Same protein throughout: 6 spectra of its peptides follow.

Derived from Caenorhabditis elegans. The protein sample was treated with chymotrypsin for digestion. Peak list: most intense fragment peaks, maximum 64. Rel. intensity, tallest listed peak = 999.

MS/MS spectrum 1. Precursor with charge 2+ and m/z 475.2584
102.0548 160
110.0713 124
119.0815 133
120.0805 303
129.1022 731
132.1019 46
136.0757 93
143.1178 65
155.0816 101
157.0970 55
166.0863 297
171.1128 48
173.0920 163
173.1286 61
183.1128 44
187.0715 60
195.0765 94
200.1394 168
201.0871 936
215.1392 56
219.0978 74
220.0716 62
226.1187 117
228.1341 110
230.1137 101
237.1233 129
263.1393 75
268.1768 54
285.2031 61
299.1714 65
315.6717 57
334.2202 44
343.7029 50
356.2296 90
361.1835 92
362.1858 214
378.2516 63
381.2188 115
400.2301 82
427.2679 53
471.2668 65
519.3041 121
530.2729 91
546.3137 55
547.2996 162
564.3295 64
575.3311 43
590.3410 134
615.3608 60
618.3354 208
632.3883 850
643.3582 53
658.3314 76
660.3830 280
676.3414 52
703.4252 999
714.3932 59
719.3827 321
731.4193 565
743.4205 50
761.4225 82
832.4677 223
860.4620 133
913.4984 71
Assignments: y2 (219.0978); b2 (285.2031); b3 (400.2301); b4 (547.2996); b5 (660.3830); b6 (731.4193); b7 (860.4620); y2-H2O (201.0871); b2-NH3 (268.1768); b4-NH3 (530.2729); b5-NH3 (643.3582); b6-NH3 (714.3932); a4 (519.3041); a5 (632.3883); a6 (703.4252); a7 (832.4677); immonium E (102.0548); immonium F (120.0805)
Potential peptides:
* KRDFLAEA 99%

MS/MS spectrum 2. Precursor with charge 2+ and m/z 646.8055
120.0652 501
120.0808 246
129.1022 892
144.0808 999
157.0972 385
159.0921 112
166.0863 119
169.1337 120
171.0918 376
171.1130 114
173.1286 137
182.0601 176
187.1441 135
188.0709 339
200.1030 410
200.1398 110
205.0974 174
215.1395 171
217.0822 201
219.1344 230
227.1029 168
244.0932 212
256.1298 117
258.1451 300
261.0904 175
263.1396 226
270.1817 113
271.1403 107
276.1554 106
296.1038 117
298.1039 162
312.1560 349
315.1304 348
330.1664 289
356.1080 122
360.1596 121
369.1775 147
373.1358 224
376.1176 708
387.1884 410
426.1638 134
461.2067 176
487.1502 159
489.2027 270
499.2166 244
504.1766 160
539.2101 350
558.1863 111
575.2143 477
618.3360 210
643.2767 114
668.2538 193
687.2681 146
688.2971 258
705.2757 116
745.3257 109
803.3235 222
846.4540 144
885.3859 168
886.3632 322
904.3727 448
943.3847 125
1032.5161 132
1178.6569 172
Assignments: y1 (120.0652); y2 (219.1344); y3 (276.1554); b2 (200.1030); b3 (315.1304); b5 (575.2143); b6 (688.2971); b7 (803.3235); b8 (904.3727); y3-H2O (258.1451); b3-NH3 (298.1039); b4-H2O (426.1638); b5-NH3 (558.1863); b8-H2O (886.3632); int(IGV) (270.1817); int(IDT-H2O) (312.1560); int(IDT) (330.1664); int(MID) (360.1596); int(QDE) (373.1358); int(DEM) (376.1176); int(DTIG) (387.1884); int(MIDT) (461.2067); int(DEMI) (489.2027); int(QDEM) (504.1766)
Potential peptides:
* AQDEMIDTIGVT 99%

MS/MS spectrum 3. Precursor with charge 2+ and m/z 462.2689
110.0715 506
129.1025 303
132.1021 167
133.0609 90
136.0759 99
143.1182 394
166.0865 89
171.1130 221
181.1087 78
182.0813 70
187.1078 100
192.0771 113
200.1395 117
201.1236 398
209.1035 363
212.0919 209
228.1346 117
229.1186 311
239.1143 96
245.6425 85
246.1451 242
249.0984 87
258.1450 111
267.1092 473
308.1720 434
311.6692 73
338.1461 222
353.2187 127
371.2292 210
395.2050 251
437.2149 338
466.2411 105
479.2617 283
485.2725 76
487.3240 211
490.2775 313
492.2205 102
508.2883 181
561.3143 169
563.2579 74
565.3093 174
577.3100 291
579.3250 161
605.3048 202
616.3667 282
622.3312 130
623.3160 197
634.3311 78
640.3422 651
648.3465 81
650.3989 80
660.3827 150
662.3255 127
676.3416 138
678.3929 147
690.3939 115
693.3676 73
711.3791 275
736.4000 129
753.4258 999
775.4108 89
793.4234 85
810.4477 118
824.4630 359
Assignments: y1 (132.1021); y2 (246.1451); y4 (487.3240); y5 (616.3667); y6 (753.4258); y7 (824.4630); b2 (171.1130); b3 (308.1720); b4 (437.2149); b5 (565.3093); b6 (678.3929); y2-H2O (228.1346); y2-NH3 (229.1186); y6-NH3 (736.4000); b6-H2O (660.3827); b7-NH3 (775.4108); a2 (143.1182); a6 (650.3989); int(AHE) (338.1461); int(EKI-H2O) (353.2187); int(EKI) (371.2292); int(HEK) (395.2050); int(AHEK) (466.2411); int(EKIN) (485.2725); int(HEKI) (508.2883); immonium H (110.0715)
Potential peptides:
* VAHEKINL 99%

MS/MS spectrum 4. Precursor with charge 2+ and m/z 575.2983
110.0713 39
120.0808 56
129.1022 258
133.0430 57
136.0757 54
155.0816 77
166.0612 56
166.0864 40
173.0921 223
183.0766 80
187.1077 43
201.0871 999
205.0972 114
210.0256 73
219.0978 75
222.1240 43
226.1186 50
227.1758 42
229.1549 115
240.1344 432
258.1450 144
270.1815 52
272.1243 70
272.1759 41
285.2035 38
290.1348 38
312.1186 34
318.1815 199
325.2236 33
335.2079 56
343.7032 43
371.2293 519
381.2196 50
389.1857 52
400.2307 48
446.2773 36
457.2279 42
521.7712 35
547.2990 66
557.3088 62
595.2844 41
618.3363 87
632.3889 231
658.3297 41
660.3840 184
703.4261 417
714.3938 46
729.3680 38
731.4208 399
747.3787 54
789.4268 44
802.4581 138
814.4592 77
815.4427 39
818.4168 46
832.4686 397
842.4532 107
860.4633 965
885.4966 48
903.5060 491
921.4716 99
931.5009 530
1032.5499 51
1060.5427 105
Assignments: y2 (219.0978); y3 (290.1348); b2 (285.2035); b3 (400.2307); b4 (547.2990); b5 (660.3840); b6 (731.4208); b7 (860.4633); b8 (931.5009); b9 (1060.5427); y2-H2O (201.0871); y3-H2O (272.1243); b6-NH3 (714.3938); b7-H2O (842.4532); b9-H2O++ (521.7712); a5 (632.3889); a6 (703.4261); a7 (832.4686); a8 (903.5060); a9 (1032.5499); immonium F (120.0808)
Potential peptides:
* KRDFLAEAEA 99%

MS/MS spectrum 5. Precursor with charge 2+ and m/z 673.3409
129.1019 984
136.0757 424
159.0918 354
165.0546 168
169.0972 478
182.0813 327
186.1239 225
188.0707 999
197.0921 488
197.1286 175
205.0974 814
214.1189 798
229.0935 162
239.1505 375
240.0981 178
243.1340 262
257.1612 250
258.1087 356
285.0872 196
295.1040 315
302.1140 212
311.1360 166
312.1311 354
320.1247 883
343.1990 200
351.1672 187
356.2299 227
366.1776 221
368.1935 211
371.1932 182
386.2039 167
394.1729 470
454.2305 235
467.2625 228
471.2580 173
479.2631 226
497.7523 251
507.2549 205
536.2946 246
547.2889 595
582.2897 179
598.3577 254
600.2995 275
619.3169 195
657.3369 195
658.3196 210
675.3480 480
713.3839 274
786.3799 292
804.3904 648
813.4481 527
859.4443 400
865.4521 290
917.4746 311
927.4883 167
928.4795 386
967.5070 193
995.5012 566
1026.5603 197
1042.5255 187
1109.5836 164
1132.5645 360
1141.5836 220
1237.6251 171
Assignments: y1 (205.0974); y2 (320.1247); y4 (547.2889); y5 (675.3480); y6 (804.3904); y7 (917.4746); y10 (1132.5645); b2 (214.1189); b9 (927.4883); b10 (1026.5603); b11 (1141.5836); y2-H2O (302.1140); y5-H2O (657.3369); y5-NH3 (658.3196); y6-H2O (786.3799); b2-NH3 (197.0921); b4-NH3 (311.1360); a2 (186.1239); int(NGG) (229.0935); int(KVD) (343.1990); int(QKV) (356.2299); int(EQK-H2O) (368.1935); int(IEQ) (371.1932); int(EQK) (386.2039); int(QKVD) (471.2580); immonium W (159.0918)
Potential peptides:
* VNGGTIEQKVDW 99%

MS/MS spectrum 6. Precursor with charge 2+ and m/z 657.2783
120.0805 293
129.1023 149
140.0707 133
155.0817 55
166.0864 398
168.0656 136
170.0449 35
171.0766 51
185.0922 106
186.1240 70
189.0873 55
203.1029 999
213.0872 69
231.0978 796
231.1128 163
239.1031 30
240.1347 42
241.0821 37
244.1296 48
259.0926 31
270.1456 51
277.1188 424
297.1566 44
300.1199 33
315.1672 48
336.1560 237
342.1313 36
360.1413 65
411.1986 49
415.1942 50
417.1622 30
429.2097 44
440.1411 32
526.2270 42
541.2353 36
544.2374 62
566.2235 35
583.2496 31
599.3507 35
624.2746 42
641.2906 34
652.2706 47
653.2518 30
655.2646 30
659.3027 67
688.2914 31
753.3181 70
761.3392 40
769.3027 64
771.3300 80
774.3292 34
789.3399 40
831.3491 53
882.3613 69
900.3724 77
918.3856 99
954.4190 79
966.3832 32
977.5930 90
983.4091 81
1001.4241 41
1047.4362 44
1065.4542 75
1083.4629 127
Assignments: y1 (166.0864); y6 (655.2646); y7 (769.3027); y9 (954.4190); y10 (1083.4629); b2 (231.0978); b3 (360.1413); b4 (417.1622); b6 (659.3027); b7 (774.3292); b8 (831.3491); b9 (918.3856); y2-H2O (277.1188); y10-H2O (1065.4542); b2-H2O (213.0872); b3-H2O (342.1313); b6-H2O (641.2906); b9-H2O (900.3724); b10-H2O (1001.4241); b11-NH3++ (566.2235); a2 (203.1029); int(ST-H2O) (171.0766); int(GK) (186.1240); int(ST) (189.0873); int(EE-H2O) (241.0821); int(EE) (259.0926); int(EGK-H2O) (297.1566); int(EGK) (315.1672); int(GKNN[+0.9840]) (415.1942); int(EGKN) (429.2097); immonium F (120.0805)
Potential peptides:
* TEEGKNN[+0.9840]GSTEF 99%

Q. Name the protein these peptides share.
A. Large ribosomal subunit protein uL3 (rpl-3, P50880).

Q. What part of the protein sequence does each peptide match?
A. VNGGTIEQKVDW (185-196), AQDEMIDTIGVT (212-223), TEEGKNNGSTEF (293-304), VAHEKINL (355-362), KRDFLAEA (390-397), KRDFLAEAEA (390-399).

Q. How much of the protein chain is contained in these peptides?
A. Coverage: 54 of 401 residues, 13%.